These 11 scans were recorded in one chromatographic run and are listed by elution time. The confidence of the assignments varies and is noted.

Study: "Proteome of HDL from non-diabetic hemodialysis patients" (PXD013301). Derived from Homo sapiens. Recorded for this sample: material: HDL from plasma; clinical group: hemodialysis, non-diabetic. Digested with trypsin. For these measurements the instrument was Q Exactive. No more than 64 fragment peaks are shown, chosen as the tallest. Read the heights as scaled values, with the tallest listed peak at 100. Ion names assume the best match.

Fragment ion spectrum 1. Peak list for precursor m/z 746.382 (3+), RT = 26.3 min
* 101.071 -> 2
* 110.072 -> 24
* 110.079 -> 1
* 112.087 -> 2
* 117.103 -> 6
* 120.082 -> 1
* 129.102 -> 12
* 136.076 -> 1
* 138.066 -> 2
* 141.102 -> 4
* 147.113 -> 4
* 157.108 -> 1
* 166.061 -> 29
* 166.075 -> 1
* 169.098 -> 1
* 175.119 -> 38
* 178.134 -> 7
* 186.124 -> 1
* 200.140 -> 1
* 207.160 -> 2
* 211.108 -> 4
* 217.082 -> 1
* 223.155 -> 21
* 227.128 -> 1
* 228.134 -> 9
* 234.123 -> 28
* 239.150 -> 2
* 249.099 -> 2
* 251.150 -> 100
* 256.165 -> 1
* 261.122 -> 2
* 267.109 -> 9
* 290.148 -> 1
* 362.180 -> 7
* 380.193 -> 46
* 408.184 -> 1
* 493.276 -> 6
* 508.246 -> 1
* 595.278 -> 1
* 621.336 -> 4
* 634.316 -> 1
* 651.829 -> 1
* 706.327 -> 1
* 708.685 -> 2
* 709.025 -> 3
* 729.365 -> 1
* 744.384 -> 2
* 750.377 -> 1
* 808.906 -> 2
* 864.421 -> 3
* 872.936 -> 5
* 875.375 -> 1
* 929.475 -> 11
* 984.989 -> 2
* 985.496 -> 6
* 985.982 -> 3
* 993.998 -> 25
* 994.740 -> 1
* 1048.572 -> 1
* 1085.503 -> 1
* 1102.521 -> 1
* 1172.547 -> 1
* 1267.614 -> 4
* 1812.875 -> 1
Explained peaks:
mz,ion
101.071,Q immonium
110.072,H immonium
112.087,R-17 immonium
157.108,y(1)-18
175.119,y(1)
223.155,a(2)
249.099,internal HE-18
251.150,b(2)
267.109,internal HE
290.148,y(2)
362.180,b(3)-18
380.193,b(3)
493.276,b(4)
621.336,b(5)
651.829,y(11)^2
706.327,y(5)
708.685,y(17)^3
709.025,y(17)^3 M+1
744.384,y(12)^2
750.377,b(6)
808.906,y(13)^2
864.421,y(14)-17^2
872.936,y(14)^2
929.475,y(15)^2
984.989,y(16)-18^2
993.998,y(16)^2
1048.572,b(8)
1085.503,y(9)-17
1102.521,y(9)
Proposed peptide: LHELQEK(cam)LSPLGEEMRDR 0.90
Modifications: carbamidomethylation on K7
Matched intensity: 69%
Cleavages seen: 12 of 17
Stretches of unproven order: P10-E13, E14-R16

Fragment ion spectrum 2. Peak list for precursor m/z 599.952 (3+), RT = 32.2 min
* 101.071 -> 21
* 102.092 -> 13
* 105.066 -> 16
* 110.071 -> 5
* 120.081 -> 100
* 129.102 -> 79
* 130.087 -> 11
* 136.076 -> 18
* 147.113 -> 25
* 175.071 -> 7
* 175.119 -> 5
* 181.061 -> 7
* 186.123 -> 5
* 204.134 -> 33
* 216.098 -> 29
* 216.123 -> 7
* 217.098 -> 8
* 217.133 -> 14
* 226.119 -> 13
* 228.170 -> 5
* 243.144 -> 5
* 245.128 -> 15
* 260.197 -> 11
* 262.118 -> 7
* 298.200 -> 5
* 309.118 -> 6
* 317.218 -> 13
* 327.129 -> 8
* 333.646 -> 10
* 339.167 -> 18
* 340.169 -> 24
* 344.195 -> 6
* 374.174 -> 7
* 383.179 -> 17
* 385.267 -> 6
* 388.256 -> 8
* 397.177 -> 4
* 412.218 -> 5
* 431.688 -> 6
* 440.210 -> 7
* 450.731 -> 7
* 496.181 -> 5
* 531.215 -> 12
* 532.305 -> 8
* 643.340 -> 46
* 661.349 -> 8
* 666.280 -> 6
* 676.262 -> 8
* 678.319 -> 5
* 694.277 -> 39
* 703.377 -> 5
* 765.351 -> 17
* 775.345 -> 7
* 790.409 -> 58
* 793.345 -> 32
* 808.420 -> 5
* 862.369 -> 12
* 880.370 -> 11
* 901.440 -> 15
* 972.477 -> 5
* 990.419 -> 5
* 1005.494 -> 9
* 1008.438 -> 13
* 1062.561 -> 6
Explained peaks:
mz,ion
101.071,Q immonium
120.081,F immonium
129.102,y(1)-18
130.087,y(1)-17
136.076,Y immonium
147.113,y(1)
175.071,a(2)
186.123,y(2)-18
204.134,y(2)
216.098,internal SQ
317.218,y(3)
327.129,internal E(-h2o)GSA
388.256,y(4)
397.177,b(7)^2
431.688,b(8)-18^2
450.731,y(9)-18^2
531.215,b(5)
532.305,y(6)
643.340,y(7)
666.280,a(6)
676.262,b(6)-18
694.277,b(6)
765.351,a(7)
790.409,y(8)
793.345,b(7)
862.369,b(8)-18
901.440,y(9)-17
990.419,b(9)-18
1005.494,y(10)
1008.438,b(9)
Proposed peptide: DSGRDYVSQFE(-h2o)GSALGK 0.80

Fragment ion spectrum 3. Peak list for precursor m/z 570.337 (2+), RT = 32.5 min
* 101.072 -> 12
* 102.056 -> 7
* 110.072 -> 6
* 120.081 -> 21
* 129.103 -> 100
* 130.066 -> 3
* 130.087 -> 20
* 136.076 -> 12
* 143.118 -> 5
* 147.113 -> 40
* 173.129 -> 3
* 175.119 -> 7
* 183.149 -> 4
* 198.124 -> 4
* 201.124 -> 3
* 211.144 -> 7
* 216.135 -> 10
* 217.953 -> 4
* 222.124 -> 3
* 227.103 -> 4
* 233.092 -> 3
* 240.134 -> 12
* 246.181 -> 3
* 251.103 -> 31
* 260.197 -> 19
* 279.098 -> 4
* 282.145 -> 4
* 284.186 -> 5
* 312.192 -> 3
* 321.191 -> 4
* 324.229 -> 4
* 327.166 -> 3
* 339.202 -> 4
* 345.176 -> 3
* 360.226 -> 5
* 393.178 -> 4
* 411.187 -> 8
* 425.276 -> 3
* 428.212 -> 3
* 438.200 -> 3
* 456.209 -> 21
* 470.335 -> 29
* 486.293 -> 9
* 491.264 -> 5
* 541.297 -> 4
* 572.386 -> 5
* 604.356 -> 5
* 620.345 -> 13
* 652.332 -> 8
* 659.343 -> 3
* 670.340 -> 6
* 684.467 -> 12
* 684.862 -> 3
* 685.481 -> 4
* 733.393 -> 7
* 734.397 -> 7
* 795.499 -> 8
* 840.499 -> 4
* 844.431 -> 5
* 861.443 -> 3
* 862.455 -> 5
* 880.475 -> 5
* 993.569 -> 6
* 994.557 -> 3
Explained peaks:
mz,ion
102.056,E immonium
129.103,y(1)-18
130.087,y(1)-17
147.113,y(1)
198.124,b(2)-18
216.135,b(2)
260.197,y(2)
312.192,internal LTP
324.229,internal PLI
327.166,b(3)-18
345.176,b(3)
425.276,internal LTPL
428.212,a(4)
438.200,b(4)-18
456.209,b(4)
470.335,y(4)
652.332,b(6)-18
670.340,b(6)
684.467,y(6)
795.499,y(7)
880.475,b(8)
993.569,b(9)
Proposed peptide: SKEQ(-nh3)LTPLIK 0.90
Modifications: ammonia loss on Q4
Matched intensity: 54%
Cleavages seen: 6 of 9
Stretches of unproven order: S1-K2, L5-T6, P7-L8

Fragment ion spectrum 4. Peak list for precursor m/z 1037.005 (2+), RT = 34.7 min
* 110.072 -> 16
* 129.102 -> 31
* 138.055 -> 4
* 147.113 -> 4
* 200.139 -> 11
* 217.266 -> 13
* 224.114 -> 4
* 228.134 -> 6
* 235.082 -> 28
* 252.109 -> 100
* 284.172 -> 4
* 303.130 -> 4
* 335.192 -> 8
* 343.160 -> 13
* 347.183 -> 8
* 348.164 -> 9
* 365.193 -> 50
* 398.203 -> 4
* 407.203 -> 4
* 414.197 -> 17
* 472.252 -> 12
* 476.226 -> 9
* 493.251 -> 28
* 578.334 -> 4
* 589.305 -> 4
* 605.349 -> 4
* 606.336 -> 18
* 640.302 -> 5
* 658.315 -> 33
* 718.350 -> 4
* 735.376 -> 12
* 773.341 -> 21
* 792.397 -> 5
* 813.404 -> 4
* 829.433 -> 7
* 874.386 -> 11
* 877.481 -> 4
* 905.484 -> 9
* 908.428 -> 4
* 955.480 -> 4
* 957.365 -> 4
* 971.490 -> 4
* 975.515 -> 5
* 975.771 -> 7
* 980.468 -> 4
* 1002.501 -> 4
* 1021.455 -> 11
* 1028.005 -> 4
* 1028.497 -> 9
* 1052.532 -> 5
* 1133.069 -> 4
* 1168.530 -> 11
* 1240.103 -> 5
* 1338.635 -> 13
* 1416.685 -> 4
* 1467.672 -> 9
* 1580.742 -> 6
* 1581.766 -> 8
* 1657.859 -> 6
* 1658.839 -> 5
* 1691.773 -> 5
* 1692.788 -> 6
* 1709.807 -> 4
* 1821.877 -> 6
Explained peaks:
mz,ion
110.072,H immonium
129.102,y(1)-18
147.113,y(1)
224.114,a(2)
235.082,b(2)-17
252.109,b(2)
335.192,y(3)
347.183,b(3)-18
348.164,b(3)-17
365.193,b(3)
472.252,y(4)
476.226,b(4)-17
493.251,b(4)
589.305,b(5)-17
606.336,b(5)
640.302,y(6)-18
658.315,y(6)
718.350,b(6)-17
735.376,b(6)
773.341,y(7)
792.397,b(7)
874.386,y(8)
905.484,b(8)
1021.455,y(9)
1028.005,precursor-18^2
1028.497,precursor-17^2
1168.530,y(10)
1338.635,y(12)
1467.672,y(13)
1580.742,y(14)
1691.773,y(15)-17
1692.788,y(15)-17 M+1
1821.877,y(16)
Proposed peptide: NHLQLEGLFFTN(deam)GEHTSK 0.99
Modifications: deamidation on N12
Matched intensity: 74%
Cleavages seen: 14 of 17
Stretches of unproven order: N1-H2, G13-E14, T16-S17

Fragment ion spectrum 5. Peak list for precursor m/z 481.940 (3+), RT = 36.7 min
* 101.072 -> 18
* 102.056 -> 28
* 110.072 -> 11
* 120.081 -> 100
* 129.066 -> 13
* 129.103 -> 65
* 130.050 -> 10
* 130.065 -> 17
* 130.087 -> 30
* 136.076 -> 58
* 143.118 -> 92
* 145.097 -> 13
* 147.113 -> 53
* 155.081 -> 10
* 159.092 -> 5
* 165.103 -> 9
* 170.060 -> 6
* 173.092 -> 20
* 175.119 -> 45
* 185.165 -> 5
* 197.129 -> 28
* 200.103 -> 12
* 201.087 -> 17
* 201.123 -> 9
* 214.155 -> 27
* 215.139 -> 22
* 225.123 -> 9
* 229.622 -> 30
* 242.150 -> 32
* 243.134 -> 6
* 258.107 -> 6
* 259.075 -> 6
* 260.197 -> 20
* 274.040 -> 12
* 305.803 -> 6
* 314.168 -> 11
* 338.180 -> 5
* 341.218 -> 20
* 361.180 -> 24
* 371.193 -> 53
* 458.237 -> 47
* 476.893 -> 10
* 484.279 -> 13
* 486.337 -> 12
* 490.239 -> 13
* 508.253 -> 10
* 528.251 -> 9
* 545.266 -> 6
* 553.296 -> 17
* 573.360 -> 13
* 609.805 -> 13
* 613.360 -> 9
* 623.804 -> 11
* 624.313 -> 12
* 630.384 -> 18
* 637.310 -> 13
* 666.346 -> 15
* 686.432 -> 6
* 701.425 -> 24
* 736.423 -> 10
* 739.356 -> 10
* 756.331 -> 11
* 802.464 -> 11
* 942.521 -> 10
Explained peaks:
mz,ion
101.072,Q immonium
102.056,E immonium
129.103,y(1)-18
130.087,y(1)-17
143.118,a(1)
147.113,y(1)
214.155,a(2)
242.150,b(2)
260.197,y(2)
371.193,b(3)
484.279,b(4)
553.296,b(5)-18
613.360,y(5)-17
630.384,y(5)
701.425,y(6)
802.464,y(7)
942.521,y(9)-18
Proposed peptide: (cam)-IAELSATAQEIIK 0.75

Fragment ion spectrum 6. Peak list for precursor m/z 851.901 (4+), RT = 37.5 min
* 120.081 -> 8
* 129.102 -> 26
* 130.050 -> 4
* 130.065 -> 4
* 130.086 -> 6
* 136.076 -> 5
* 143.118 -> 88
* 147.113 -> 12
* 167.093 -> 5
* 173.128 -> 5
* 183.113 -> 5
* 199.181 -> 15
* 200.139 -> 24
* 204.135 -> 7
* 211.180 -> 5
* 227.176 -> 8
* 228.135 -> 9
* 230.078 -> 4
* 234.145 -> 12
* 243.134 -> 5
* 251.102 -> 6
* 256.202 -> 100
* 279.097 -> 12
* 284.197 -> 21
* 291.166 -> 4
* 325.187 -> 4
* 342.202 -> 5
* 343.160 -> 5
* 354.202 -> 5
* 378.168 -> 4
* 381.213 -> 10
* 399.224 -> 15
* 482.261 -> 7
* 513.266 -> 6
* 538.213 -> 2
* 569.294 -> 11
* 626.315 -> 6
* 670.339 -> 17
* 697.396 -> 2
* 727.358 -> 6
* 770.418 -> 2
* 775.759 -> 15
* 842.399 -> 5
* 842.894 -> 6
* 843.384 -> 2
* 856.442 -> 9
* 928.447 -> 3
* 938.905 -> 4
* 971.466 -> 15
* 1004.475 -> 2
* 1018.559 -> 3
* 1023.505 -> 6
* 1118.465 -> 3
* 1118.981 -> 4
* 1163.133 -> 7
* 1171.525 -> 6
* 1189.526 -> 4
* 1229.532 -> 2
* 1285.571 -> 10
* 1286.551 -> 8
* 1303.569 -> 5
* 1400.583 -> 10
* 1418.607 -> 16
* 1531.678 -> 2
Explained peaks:
mz,ion
120.081,F immonium
129.102,y(1)-18
130.086,y(1)-17
136.076,Y immonium
147.113,y(1)
173.128,a(2)
183.113,b(2)-18
200.139,y(2)-18
538.213,y(4)
928.447,b(8)
1118.465,y(19)^2
Proposed peptide: SLH(cam)TLFGDKLC(cam)TVATLRETYGEMADC(cam)C(cam)AK 0.25; alternatively SLHTLFGD(cam)KLC(cam)TVATLRETYGEMADC(cam)C(cam)AK 0.05

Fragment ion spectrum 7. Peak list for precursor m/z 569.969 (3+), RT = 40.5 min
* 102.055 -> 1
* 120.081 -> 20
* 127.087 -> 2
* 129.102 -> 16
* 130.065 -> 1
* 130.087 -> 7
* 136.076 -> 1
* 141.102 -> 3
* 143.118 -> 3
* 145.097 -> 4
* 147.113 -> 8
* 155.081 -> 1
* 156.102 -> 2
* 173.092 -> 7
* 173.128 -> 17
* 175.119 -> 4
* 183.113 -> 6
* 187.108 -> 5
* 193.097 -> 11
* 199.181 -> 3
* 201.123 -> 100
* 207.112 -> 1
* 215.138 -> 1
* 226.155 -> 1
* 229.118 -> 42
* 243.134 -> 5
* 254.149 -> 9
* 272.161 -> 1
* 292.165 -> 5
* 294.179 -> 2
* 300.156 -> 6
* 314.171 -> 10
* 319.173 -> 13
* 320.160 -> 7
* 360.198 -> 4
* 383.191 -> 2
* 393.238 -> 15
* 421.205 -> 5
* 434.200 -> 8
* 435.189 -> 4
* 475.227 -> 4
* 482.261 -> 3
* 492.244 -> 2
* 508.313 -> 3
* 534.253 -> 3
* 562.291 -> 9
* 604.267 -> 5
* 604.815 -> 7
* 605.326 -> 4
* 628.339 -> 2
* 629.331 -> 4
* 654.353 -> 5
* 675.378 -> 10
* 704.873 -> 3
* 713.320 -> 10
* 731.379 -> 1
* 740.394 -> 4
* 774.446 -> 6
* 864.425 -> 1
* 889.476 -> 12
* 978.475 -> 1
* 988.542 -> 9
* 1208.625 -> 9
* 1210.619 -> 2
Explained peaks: -
Proposed peptide: unassigned

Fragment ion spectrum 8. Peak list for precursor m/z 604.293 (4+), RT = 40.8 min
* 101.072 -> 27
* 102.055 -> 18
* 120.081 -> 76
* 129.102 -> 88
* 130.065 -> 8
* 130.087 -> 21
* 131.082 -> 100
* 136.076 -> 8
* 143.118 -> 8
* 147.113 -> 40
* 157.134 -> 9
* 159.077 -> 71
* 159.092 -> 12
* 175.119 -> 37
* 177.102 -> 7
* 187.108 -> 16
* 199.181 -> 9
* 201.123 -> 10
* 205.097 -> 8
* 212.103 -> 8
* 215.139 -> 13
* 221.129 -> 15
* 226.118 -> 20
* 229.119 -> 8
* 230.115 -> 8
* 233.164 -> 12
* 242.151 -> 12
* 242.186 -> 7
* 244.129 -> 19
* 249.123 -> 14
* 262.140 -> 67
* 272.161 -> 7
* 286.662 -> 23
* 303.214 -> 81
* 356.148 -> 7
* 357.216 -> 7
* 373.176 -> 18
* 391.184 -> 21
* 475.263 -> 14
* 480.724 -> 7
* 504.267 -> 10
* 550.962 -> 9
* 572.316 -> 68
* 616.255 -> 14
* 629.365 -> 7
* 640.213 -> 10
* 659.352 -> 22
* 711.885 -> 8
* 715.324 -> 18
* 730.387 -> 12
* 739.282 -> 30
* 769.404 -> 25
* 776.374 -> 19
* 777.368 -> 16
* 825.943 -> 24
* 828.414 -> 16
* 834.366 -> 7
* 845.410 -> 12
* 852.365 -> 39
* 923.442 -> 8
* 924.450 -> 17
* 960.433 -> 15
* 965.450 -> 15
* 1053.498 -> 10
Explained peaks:
mz,ion
101.072,Q immonium
120.081,F immonium
159.092,y(4)^3
175.119,y(1)
226.118,b(2)-18
244.129,b(2)
286.662,y(5)^2
303.214,y(2)
475.263,y(4)
480.724,y(9)^2
572.316,y(5)
640.213,b(5)
659.352,y(6)
730.387,y(7)
739.282,b(6)
776.374,b(13)-18^2
834.366,b(7)-18
845.410,y(8)
852.365,b(7)
960.433,y(9)
965.450,b(8)
Proposed peptide: DKDQEVLLQTFLDDASPGDKR and an aluminium ion in place of three protons (+23.958 Da), position not fixed by the fragments 0.90

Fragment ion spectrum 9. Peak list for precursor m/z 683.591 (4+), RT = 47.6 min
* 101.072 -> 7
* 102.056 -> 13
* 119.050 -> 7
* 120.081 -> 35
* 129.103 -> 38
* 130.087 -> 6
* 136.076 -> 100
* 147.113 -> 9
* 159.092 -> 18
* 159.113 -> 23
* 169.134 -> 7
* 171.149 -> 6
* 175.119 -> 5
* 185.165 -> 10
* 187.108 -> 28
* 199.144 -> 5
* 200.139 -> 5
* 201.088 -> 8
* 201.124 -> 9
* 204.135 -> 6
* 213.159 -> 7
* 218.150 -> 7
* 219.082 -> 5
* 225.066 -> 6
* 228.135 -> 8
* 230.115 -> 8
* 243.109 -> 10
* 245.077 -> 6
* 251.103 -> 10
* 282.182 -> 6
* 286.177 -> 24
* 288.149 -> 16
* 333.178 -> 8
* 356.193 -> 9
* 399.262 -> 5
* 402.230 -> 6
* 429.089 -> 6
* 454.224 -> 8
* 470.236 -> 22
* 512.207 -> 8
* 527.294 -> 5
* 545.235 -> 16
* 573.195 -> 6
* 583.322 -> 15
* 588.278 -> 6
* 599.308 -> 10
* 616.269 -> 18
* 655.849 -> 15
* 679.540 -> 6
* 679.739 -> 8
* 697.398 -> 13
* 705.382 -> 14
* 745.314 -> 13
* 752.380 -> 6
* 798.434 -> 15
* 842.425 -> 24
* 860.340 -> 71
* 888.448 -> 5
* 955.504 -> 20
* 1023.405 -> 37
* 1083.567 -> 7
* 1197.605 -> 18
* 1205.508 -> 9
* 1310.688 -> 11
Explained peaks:
mz,ion
101.072,Q immonium
102.056,E immonium
129.103,y(1)-18
130.087,y(1)-17
136.076,Y immonium
147.113,y(1)
159.113,internal SV-28
171.149,internal VV-28
185.165,internal VL-28
187.108,internal SV
199.144,internal VV
201.088,internal AE
201.124,internal LS
213.159,internal VL
228.135,y(5)^3
243.109,internal NQ
245.077,internal ED
286.177,internal SVV
288.149,b(2)
333.178,y(2)
356.193,internal LNQ
399.262,internal LSVV
470.236,y(3)
512.207,b(8)^2
545.235,b(4)
573.195,internal PC(cam)AED
583.322,y(4)
588.278,a(5)
599.308,y(9)^2
616.269,b(5)
655.849,y(10)^2
705.382,y(11)^2
745.314,b(6)
798.434,y(13)^2
842.425,y(6)
860.340,b(7)
955.504,y(7)
1023.405,b(8)
1083.567,y(8)
1197.605,y(9)
1205.508,b(10)-18
1310.688,y(10)
Proposed peptide: RMPC(cam)AEDYLSVVLNQLC(cam)VLHE(cam)K 0.65; alternatively RMPC(cam)AEDYLSVVLNQLC(cam)VLH(cam)EK 0.05

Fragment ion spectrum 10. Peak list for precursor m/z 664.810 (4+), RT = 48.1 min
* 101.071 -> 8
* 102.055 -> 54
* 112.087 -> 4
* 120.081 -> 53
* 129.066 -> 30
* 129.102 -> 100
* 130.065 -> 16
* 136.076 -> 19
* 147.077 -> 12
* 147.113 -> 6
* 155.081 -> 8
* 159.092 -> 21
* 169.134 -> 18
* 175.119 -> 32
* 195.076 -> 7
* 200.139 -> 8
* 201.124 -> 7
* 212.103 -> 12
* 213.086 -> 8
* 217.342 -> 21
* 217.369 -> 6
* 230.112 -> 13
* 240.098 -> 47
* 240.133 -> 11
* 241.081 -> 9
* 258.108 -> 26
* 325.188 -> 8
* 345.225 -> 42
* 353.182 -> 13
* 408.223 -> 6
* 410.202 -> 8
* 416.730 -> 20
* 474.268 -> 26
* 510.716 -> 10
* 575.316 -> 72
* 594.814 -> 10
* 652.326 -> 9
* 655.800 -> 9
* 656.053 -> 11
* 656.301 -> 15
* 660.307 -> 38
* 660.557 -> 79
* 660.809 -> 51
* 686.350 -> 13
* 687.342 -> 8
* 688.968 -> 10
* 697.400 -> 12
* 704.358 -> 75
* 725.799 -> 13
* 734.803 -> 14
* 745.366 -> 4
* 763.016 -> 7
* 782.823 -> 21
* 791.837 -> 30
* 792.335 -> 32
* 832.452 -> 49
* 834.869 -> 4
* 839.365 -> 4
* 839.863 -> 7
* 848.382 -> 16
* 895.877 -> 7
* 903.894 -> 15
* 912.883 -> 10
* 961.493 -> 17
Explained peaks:
mz,ion
101.071,Q immonium
102.055,a(1)
112.087,R-17 immonium
120.081,F immonium
155.081,internal GP
159.092,W immonium
175.119,y(1)
201.124,internal VT
230.112,a(2)
240.098,b(2)-18
241.081,b(2)-17
258.108,b(2)
345.225,y(3)
353.182,b(3)-18
410.202,b(4)-18
416.730,y(7)^2
474.268,y(4)
575.316,y(5)
594.814,y(10)^2
652.326,y(11)^2
660.307,precursor-18^4
660.557,precursor-17^4
660.809,precursor-17^4 M+1
686.350,y(6)-18
704.358,y(6)
745.366,y(12)^2
832.452,y(7)
961.493,y(8)
Proposed peptide: EQLGPVTQEFWDNLEKETEGLR and a calcium ion in place of two protons (+37.947 Da), position not fixed by the fragments 0.90

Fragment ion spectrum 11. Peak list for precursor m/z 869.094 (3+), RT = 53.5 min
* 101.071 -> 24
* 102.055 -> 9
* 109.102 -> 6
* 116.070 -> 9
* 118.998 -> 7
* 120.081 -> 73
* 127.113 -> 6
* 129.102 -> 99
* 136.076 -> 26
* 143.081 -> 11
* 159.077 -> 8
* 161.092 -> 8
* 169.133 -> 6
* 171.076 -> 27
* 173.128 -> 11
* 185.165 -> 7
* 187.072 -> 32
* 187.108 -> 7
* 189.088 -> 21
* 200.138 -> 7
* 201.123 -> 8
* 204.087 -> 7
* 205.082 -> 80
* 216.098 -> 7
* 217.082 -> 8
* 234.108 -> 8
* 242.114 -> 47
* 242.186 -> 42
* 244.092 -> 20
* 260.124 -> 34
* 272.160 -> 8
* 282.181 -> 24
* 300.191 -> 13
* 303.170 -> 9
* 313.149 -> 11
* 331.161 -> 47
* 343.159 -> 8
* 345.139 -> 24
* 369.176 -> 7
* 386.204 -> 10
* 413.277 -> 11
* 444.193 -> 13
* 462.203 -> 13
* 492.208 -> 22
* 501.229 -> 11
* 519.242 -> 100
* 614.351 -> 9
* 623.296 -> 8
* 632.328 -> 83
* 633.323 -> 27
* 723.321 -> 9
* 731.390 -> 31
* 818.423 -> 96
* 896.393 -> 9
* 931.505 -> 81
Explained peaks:
mz,ion
101.071,Q immonium
102.055,E immonium
120.081,F immonium
136.076,Y immonium
143.081,internal AA
159.077,internal TG
161.092,a(2)
171.076,b(2)-18
173.128,internal LS-28
187.072,y(1)-18
187.108,internal SV
189.088,b(2)
201.123,internal LS
205.082,y(1)
216.098,internal DQ-28
217.082,internal TD
242.114,b(3)-18
242.186,internal LK
244.092,internal DQ
260.124,b(3)
272.160,internal TGI
282.181,internal VLS-18
300.191,internal VLS
313.149,b(4)-18
331.161,b(4)
343.159,internal DQV
345.139,internal TDQ
413.277,internal LSVL
444.193,b(5)-18
462.203,b(5)
492.208,internal FTDQ
501.229,y(4)-18
519.242,y(4)
632.328,y(5)
731.390,y(6)
818.423,y(7)
896.393,b(9)-18
931.505,y(8)
Proposed peptide: STAAMSTYTGIFTDQVLSVLKGEE(cam) 0.40